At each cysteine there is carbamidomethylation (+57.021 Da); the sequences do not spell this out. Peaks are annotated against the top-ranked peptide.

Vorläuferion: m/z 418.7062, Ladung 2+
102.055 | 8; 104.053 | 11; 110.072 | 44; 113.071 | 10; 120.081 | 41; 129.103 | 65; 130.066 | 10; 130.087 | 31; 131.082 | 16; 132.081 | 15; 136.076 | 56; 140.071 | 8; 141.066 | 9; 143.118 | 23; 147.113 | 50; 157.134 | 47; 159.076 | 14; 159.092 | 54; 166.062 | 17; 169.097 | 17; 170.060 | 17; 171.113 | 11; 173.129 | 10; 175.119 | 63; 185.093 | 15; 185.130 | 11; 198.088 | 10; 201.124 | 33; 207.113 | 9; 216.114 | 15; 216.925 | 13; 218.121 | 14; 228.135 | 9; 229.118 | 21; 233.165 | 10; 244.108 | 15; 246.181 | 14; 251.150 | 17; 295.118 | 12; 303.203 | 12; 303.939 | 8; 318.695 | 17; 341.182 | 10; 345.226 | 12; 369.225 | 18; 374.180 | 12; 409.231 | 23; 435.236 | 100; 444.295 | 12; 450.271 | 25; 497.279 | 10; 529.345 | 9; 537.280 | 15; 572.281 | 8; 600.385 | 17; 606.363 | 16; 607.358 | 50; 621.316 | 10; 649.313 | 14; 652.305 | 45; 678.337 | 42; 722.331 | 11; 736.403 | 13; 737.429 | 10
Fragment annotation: y(1) +R (175.12); y(3) +PY (435.24); y(4) +W (621.32); y(5) +G (678.34); b(2) +GT (159.08); b(2)-H2O (141.07); b(3)-H2O (198.09); a(2) (131.08); imm. Y (136.08); imm. W (159.09)
Interpretation: GTGWPYR (firm)
Modifications: none | Calculated monoisotopic mass: 835.3977 Da | Intensity explained: 27% | Bond coverage: 4 of 6 | Species: Mus musculus | Measured neutral mass: 835.398 Da

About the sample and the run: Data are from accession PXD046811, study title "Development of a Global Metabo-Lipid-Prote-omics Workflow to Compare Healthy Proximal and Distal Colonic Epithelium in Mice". The sample was prepared from Mus musculus. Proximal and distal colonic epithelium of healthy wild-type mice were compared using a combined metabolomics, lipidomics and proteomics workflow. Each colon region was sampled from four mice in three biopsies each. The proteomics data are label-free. Sample details: genotype: wild type; health: healthy. Enzyme used for proteolysis: trypsin. Instrument and fragmentation method: Q Exactive HF-X, HCD.